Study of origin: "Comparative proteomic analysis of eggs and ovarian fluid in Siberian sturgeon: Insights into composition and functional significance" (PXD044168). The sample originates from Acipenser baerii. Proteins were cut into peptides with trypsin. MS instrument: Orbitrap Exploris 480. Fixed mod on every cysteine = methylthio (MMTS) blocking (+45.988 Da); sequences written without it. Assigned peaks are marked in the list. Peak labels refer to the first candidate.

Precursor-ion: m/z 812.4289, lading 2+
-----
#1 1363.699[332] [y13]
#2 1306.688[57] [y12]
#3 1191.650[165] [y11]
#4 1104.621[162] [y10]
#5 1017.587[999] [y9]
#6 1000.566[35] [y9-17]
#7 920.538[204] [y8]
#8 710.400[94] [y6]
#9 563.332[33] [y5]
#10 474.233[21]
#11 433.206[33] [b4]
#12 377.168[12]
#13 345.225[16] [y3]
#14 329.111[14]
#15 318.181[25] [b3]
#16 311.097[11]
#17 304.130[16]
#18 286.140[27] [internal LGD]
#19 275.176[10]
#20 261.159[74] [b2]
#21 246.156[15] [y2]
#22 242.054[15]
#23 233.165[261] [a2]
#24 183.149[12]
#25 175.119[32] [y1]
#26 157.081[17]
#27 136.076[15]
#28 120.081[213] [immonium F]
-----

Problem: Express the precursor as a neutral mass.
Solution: 1622.843 Da, calculated as (m/z − 1.00728) × 2.

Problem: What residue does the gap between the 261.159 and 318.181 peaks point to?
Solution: Subtraction gives 57.022, which matches the residue mass of glycine (G) (57.021).

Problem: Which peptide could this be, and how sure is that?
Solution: FLGDSSPPIFAFVAR (0.99)

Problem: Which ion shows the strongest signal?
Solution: m/z 1017.587: y9, the last 9 residues (PPIFAFVAR), charge 1+.

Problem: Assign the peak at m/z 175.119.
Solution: m/z 175.119 represents y1, namely the last residue (R), charge 1+.